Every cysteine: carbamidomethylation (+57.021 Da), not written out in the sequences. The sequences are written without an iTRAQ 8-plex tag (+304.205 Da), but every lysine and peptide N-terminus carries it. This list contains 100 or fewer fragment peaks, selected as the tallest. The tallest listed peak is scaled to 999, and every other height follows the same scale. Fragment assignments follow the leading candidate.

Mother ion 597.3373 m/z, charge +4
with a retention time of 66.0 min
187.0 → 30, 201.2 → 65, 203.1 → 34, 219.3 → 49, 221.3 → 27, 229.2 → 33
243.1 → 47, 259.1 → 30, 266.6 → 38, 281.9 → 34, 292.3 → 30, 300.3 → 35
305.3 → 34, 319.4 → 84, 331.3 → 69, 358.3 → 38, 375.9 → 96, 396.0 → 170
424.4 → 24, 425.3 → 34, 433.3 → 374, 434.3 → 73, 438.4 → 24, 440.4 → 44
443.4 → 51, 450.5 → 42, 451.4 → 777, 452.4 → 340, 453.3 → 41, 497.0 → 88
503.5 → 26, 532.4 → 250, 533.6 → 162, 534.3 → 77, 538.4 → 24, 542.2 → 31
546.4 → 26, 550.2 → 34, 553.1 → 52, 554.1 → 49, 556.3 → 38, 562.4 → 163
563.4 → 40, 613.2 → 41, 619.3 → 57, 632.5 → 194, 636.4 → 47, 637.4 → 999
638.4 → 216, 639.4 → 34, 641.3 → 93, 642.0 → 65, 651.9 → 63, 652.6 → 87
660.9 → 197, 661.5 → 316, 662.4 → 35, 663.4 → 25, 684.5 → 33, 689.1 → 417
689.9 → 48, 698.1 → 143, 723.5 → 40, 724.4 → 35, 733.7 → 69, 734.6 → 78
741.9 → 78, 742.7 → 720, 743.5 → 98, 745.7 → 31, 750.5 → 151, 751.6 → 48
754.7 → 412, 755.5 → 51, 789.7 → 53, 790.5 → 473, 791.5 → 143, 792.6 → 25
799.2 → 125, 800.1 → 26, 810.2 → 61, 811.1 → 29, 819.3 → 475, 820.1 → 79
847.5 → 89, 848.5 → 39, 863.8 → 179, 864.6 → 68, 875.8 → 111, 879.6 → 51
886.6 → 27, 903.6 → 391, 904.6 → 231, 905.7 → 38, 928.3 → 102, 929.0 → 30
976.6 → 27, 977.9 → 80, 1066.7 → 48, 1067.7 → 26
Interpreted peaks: y3^2 at 319.4; y4^2 at 375.9; b4^2 at 396.0; b1 at 433.3; y1 at 451.4; y6^2 at 497.0; b2 at 532.4; y2-H2O at 562.4; b8-H2O^2 at 632.5; y3 at 637.4; y3 M+1 at 638.4; b8^2 at 641.3; y9^2 at 660.9; b3 at 661.5; b3 M+1 at 662.4; b9-H2O^2 at 689.1; b9^2 at 698.1; y10^2 at 742.7; y4 at 750.5; y4 M+1 at 751.6; b10^2 at 754.7; b4 at 790.5; b4 M+1 at 791.5; y11^2 at 799.2; b11^2 at 819.3; y12^2 at 863.8; b12^2 at 875.8; y5 at 879.6; b5 at 903.6; b5 M+1 at 904.6; y13^2 at 928.3; y14^2 at 977.9; b6 at 1066.7; b6 M+1 at 1067.7
Top hit: QVEELYQSLLELGEK [confident]
Formula: C93[13C]14H176N24[15N]2O34; Precursor error: -2.2 ppm; Neutral mass: 2385.320 Da; Residues whose order the peaks leave open: Q7-S8, G13-E14

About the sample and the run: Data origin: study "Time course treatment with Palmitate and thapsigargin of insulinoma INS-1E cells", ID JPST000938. The sample analysed here came from Rattus rattus. Sample details: material: INS-1E insulinoma cells; strain: INS-1E. Digest: trypsin. The peptide ions were fragmented by CID; the mass spectrometer was LTQ Orbitrap Velos. Fragment tolerance: 0.5 m/z.